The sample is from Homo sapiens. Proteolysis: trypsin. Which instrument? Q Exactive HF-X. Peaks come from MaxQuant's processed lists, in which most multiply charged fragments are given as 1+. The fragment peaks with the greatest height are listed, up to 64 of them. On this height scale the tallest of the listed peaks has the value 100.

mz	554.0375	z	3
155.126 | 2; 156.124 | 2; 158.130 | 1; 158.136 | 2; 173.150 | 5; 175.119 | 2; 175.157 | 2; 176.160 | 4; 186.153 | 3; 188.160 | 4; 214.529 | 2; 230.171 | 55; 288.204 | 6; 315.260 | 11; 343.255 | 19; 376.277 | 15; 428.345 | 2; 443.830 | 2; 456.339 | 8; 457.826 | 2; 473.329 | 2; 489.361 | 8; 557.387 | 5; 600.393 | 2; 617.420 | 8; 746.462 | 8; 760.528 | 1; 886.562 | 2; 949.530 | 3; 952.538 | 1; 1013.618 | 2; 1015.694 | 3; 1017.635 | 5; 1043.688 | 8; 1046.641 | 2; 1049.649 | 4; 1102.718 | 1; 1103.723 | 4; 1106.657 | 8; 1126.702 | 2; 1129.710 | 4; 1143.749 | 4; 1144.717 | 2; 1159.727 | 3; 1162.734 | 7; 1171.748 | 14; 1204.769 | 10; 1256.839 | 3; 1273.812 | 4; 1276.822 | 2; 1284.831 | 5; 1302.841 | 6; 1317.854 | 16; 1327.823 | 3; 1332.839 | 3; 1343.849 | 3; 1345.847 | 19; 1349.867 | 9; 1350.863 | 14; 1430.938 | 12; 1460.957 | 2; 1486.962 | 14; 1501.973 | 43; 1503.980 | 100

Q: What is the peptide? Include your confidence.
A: (+229.16)-LLTK(+229.16)EQLK(+229.16) [firm]

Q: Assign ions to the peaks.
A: intact tag (230.171), b1 (343.255), y7 (1317.854), y1 (376.277), b6 (1171.748), a1 (315.260), y6 (1204.769), y2 (489.361), b5 (1043.688), b2 (456.339), y4 (746.462), y3 (617.420), b7 (1284.831), b3 (557.387), y5 (1103.723), a6 (1143.749), a7 (1256.839), a5 (1015.694), b4^2+ (457.826), y3-NH3 (600.393), a2 (428.345)

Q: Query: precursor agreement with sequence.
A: By calculation the m/z is 554.0374, which means an error of +0.2 ppm.

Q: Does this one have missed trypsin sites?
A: Yes, 1: after K4.

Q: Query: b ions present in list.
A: b1, b2, b3, b4, b5, b6 and b7.